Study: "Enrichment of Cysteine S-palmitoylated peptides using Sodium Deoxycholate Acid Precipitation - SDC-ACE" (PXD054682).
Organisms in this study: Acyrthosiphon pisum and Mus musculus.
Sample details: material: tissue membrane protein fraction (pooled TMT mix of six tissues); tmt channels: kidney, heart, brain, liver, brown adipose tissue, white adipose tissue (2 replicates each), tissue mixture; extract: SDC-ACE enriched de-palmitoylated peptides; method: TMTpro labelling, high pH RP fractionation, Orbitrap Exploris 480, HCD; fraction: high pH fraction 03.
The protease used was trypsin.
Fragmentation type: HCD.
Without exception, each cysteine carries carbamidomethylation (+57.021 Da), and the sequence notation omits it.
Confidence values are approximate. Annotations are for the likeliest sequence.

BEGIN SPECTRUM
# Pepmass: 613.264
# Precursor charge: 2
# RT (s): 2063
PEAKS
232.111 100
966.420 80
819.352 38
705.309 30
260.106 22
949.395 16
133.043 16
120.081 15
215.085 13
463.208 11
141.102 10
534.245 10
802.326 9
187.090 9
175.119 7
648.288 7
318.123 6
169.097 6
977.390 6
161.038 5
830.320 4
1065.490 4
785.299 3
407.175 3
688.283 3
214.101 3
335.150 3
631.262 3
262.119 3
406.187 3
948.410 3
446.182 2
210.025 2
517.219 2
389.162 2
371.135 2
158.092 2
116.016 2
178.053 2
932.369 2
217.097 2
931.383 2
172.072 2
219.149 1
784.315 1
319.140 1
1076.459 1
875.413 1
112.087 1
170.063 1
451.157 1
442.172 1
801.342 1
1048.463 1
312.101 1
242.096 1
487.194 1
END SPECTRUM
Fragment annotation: 175.119 [y1] | 335.150 [y2] | 406.187 [y3] | 463.208 [y4] | 534.245 [y5] | 648.288 [y6] | 705.309 [y7] | 819.352 [y8] | 966.420 [y9] | 1065.490 [y10] | 260.106 [b2] | 407.175 [b3] | 158.092 [y1-NH3] | 318.123 [y2-NH3] | 446.182 [y4-NH3] | 517.219 [y5-NH3] | 631.262 [y6-NH3] | 688.283 [y7-NH3] | 949.395 [y9-NH3] | 1048.463 [y10-NH3] | 242.096 [b2-H2O] | 389.162 [b3-H2O] | 802.326 [b8-H2O] | 133.043 [a1] | 232.111 [a2] | 172.072 [internal-NG] | 262.119 [internal-FN] | 319.140 [internal-FNG] | 112.087 [imm. R-NH3] | 120.081 [imm. F]
Candidates: {"CVFNGNAGACR": "99%"}
PTMs: only the fixed ones | Cleavages seen: 10 of 10 | Protein match: Synaptogyrin-3 (Syngr3, Q8R191) | Location: 59-69 | Species: Mus musculus | Residues the ladder does not order: none